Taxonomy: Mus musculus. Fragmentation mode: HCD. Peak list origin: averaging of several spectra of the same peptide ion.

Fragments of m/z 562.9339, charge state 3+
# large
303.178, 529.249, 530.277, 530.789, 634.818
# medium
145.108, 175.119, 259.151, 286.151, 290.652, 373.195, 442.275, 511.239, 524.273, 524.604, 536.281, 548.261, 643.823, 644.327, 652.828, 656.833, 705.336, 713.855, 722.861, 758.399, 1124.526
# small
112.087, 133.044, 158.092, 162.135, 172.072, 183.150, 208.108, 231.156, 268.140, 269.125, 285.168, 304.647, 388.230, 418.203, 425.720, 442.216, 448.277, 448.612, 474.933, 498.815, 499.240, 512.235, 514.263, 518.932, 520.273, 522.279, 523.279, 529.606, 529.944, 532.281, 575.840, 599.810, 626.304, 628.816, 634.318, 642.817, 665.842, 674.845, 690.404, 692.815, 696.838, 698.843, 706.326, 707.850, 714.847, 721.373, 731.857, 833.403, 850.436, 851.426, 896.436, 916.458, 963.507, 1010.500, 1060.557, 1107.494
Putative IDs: {"[+144.1021]-NGGSS[+79.9663]PLC[+57.0215]K[+144.1021]DQR": "moderate", "[+144.1021]-NGGS[+79.9663]SPLC[+57.0215]K[+144.1021]DQR": "very low"}
Species: Mus musculus
Assigned peaks, taking the likeliest candidate: {"112.087": "imm R-NH3", "133.044": "imm C(cam)", "145.108": "cleaved tag", "158.092": "y1-NH3", "175.119": "y1", "231.156": "a1", "259.151": "b1", "285.168": "y2-H2O", "286.151": "y2-NH3", "303.178": "y2", "373.195": "b3", "388.230": "internal-K[+144.1021]D", "418.203": "y3", "425.720": "y5++", "442.216": "b4-H2O", "522.279": "y7-NH3++", "529.249": "b5-H3PO4", "530.277": "parent-H3PO4+++", "530.789": "y7++", "548.261": "internal-C[+57.0215]K[+144.1021]D", "626.304": "b6-H3PO4", "643.823": "b10-H3PO4++", "644.327": "b10-H3PO4++ 13C", "665.842": "y11-H3PO4++", "690.404": "y4", "692.815": "b10++", "707.850": "b11-H3PO4++", "758.399": "internal-PLC[+57.0215]K[+144.1021]D", "833.403": "y5-NH3", "850.436": "y5", "851.426": "y5 13C", "963.507": "y6", "1060.557": "y7"}